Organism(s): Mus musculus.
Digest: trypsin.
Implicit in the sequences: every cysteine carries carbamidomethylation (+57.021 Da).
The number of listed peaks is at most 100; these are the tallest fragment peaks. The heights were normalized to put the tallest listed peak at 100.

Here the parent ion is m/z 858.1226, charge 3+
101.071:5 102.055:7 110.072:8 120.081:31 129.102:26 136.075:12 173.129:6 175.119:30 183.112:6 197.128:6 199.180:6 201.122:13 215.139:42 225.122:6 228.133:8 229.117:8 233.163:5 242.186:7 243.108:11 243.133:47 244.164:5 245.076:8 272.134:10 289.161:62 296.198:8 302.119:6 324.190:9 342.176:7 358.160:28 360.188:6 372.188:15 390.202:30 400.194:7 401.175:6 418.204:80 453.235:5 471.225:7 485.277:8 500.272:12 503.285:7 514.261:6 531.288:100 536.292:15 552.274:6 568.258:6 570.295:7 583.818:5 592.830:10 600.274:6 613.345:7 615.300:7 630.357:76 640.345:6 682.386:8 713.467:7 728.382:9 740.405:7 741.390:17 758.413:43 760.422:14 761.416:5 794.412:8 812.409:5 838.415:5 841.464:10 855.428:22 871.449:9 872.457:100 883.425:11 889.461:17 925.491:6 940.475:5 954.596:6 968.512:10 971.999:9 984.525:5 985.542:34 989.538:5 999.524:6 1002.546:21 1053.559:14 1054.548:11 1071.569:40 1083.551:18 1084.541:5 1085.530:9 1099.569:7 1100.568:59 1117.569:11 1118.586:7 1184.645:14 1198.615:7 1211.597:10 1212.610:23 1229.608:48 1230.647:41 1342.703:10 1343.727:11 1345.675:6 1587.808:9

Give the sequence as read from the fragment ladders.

Precursor record: m/z 858.1226 | charge 3+ | neutral mass 2571.346 Da.

For the y series, read from the C-terminus and start from water plus a proton (19.018):
y1 175.119: +156.101 = R
y2 289.161: +114.042 = N
y3 418.204: +129.043 = E
y4 531.288: +113.084 = L/I
y5 630.357: +99.069 = V
y6 758.413: +128.056 = Q
y7 872.457: +114.044 = N
y8 985.542: +113.085 = L/I
y9 1100.568: +115.026 = D
y10 1229.608: +129.040 = E
y11 1342.703: +113.095 = L/I
Last y -> MH+ (whole peptide): 1229.65 = a gap, left open

b ladder (N-terminus first), start = proton (1.007):
b2 243.133: +242.126 = tentatively E + L/I, or K + N, order unknown
b3 390.202: +147.069 = F
b4 503.285: +113.083 = L/I
b6 760.422: +257.137 = tentatively E + K, or R + T, order unknown
b7 889.461: +129.039 = E
b8 1002.546: +113.085 = L/I
b9 1117.569: +115.023 = tentatively D
b10 1230.647: +113.078 = L/I
b11 1343.727: +113.080 = L/I
b13 1587.808: +244.081 = tentatively D + E, or M(+15.99) + P, order unknown

Reading, N- to C-terminus: <242.126>FL<257.137>EL<115.023>LLEDLNQVLENR (unresolved stretches are given as masses). Read L as L or I.

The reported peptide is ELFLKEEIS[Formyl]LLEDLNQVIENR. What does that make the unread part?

242.126 Da is EL, whose residues add up to 242.127.
257.137 Da is KE, whose residues add up to 257.138.
115.023 Da is S[Formyl], whose residues add up to 115.027.
The peptide's calculated mass is 2571.343 Da.

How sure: good, 90%
Explained peaks: imm Q at 101.071, a1 at 102.055, imm F at 120.081, y1 at 175.119, internal IS[Formyl]-CO at 201.122, a2 at 215.139, b2-H2O at 225.122, internal LN at 228.133, internal IS[Formyl] at 229.117, internal LK at 242.186, internal NQ at 243.108, b2 at 243.133, internal ED at 245.076, y2-NH3 at 272.134, y2 at 289.161, internal NQV at 342.176, internal EIS[Formyl] at 358.160, b3-H2O at 372.188, b3 at 390.202, y3-H2O at 400.194, y3-NH3 at 401.175, y3 at 418.204, b4-H2O at 485.277, internal LKEE at 500.272, b4 at 503.285, y4-NH3 at 514.261, y4 at 531.288, y10 2+ at 615.300, y5 at 630.357, y12 2+ at 728.382, y6-H2O at 740.405, y6-NH3 at 741.390, y6 at 758.413, b6 at 760.422, b13 2+ at 794.412, y7-NH3 at 855.428, b7-H2O at 871.449, y7 at 872.457, b7 at 889.461, y8-NH3 at 968.512, b16 2+ at 971.999, b8-H2O at 984.525, y8 at 985.542, b8 at 1002.546, y9-NH3 at 1083.551, b9-H2O at 1099.569, y9 at 1100.568, b9 at 1117.569, y10-H2O at 1211.597, y10 at 1229.608, b10 at 1230.647, y11 at 1342.703, b11 at 1343.727, b13 at 1587.808